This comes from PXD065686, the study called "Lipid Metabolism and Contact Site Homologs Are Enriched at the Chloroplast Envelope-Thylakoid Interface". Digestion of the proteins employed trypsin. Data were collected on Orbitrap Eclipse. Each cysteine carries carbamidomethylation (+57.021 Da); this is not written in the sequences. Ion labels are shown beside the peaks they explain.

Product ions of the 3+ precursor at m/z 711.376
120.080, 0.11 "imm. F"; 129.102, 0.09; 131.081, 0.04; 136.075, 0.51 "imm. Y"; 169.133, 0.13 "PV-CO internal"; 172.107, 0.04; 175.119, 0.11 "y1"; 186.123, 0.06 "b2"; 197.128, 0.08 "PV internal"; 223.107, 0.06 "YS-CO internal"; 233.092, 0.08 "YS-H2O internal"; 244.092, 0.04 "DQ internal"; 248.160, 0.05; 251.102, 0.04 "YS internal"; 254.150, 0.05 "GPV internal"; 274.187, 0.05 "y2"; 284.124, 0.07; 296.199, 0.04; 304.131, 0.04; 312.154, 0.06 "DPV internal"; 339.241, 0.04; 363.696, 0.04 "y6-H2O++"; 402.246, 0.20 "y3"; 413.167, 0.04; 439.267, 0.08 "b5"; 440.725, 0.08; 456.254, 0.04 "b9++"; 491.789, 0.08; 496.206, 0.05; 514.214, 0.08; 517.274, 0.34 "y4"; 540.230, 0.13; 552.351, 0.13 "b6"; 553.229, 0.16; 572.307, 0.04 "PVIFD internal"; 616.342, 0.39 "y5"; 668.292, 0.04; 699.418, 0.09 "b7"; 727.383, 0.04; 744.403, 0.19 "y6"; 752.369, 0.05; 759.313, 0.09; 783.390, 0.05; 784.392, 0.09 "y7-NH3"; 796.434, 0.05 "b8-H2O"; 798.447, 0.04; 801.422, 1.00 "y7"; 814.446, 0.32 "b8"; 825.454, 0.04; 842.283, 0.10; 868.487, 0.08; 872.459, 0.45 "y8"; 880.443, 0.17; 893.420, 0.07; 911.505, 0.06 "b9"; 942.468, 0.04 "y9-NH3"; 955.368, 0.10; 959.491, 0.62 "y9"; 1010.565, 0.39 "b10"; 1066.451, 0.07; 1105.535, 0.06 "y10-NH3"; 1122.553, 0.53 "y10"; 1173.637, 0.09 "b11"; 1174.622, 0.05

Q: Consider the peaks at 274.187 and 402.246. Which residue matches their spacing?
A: The residue matching the gap of 128.059 is glutamine (Q), residue mass 128.059.

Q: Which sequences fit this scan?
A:
* GKGPVIFDPVYSAGQVDQVR | 0.99